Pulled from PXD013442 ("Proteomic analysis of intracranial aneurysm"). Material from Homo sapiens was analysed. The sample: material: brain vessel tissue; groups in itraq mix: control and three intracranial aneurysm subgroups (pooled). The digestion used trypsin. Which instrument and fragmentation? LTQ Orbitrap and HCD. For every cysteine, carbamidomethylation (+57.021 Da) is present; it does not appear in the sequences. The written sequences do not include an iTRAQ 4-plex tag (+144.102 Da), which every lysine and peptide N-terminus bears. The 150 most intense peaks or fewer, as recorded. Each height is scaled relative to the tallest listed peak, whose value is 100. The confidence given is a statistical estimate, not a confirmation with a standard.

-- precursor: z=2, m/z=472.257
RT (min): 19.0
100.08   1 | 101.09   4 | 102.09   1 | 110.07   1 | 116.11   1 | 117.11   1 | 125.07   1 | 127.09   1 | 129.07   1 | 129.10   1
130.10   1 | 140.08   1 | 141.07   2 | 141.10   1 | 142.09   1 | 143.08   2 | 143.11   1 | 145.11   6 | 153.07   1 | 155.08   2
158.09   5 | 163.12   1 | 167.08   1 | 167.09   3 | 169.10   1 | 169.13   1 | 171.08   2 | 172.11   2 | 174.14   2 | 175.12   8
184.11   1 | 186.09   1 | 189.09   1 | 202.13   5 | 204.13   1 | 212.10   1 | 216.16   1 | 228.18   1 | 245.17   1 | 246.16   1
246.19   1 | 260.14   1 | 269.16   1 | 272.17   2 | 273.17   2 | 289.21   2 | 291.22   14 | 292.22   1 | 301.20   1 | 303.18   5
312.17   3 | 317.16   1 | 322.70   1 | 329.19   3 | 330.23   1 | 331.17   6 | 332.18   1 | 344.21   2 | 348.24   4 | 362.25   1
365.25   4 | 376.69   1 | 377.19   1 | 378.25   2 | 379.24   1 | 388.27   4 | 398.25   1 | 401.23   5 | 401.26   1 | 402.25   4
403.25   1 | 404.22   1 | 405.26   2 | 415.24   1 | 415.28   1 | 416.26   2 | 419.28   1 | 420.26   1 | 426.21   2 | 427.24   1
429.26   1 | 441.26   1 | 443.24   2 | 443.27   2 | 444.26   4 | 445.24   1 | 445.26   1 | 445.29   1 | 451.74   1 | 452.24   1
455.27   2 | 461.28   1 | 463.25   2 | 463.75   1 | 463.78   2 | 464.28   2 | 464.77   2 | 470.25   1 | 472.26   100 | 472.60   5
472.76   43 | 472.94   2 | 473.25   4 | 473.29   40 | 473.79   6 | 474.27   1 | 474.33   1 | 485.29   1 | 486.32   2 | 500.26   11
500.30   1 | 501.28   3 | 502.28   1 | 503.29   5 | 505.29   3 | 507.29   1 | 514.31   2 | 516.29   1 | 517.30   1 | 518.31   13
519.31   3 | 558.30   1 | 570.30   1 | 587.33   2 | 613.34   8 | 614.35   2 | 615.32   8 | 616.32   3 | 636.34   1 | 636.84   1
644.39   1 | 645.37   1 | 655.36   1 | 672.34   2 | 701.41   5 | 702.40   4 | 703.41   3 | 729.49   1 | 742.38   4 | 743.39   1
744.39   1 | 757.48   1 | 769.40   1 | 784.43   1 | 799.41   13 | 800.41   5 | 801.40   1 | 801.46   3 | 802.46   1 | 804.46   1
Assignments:
175.12  y1 +R
329.19  y3 +PG
443.24  y4 +N
500.26  y5 +G
613.34  y6 +I
742.38  y7 +E
202.13  b1 +G
331.17  b2 +E
444.26  b3 +I
501.28  b4 +G
615.32  b5 +N
769.40  b7 +PG
158.09  y1-NH3
312.17  y3-NH3
426.21  y4-NH3
174.14  a1
303.18  a2
416.26  a3
587.33  a5
463.25  precursor-H2O++
463.75  precursor-NH3++
472.26  precursor++
145.11  whole tag
116.11  reporter ion
117.11  reporter ion
332.18  b2 isotope
472.76  precursor++ isotope
502.28  b4 isotope
614.35  y6 isotope
616.32  b5 isotope
743.39  y7 isotope
744.39  y7 2nd isotope
Best match: GEIGNPGR [confident, 99%]
Explained intensity: 49%
Backbone bonds with an ion: 6 of 7
Protein: Collagen alpha-2(I) chain (COL1A2, P08123)
Residues: 664-671
Species: Homo sapiens